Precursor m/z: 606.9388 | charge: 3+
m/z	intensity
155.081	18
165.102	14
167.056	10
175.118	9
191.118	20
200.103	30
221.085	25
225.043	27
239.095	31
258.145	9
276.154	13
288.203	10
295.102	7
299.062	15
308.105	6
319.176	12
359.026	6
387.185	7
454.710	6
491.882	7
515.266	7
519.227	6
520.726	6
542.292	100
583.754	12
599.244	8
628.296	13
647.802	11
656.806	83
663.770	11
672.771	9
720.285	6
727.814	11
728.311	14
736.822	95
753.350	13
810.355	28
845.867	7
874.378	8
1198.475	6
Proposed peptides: {"AGAFC(cam)GSC(cam)VRPGGHEEK": 0.99}
Modifications: carbamidomethylation on C5 and carbamidomethylation on C8
Formula: C74H115N25O25S2
Calculated mass: 1817.7937 Da
Error: +0.5 ppm
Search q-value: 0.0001
Source protein: Nitrogen fixation protein NifU (EHI_049620, A0A8U0WQ51)
Position in protein: 192-208
Measured neutral mass: 1817.795 Da
Order taken from the database: S7-R10, P11-E15, E16-K17
Identified fragments: 155.08 (internal-PG), 200.10 (b3), 258.15 (y2-H2O), 276.15 (y2), 308.11 (internal-FC(cam)), 387.19 (y3-H2O), 628.30 (y11^2+), 647.80 (y12-H2O^2+), 656.81 (y12^2+), 727.81 (y13-H2O^2+), 728.31 (y13-NH3^2+), 736.82 (y13^2+), 753.35 (y7), 810.36 (y14^2+), 845.87 (y15^2+), 874.38 (y16^2+)

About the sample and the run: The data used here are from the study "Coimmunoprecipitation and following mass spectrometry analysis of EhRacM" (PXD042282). The sample derives from Entamoeba histolytica HM-1:IMSS. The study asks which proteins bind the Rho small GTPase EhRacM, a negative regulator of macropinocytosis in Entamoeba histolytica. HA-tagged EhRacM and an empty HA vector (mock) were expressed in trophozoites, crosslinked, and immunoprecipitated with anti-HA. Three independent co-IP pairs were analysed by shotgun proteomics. Sample details: strain: HM-1:IMSS; material: trophozoites; genotype: empty vector (pEhEx-HA mock); treatment: DSP crosslinking; medium: BIS medium; extract: anti-HA co-immunoprecipitation eluate. The protein sample was treated with trypsin for digestion. Note that the instrument was Orbitrap Fusion Lumos.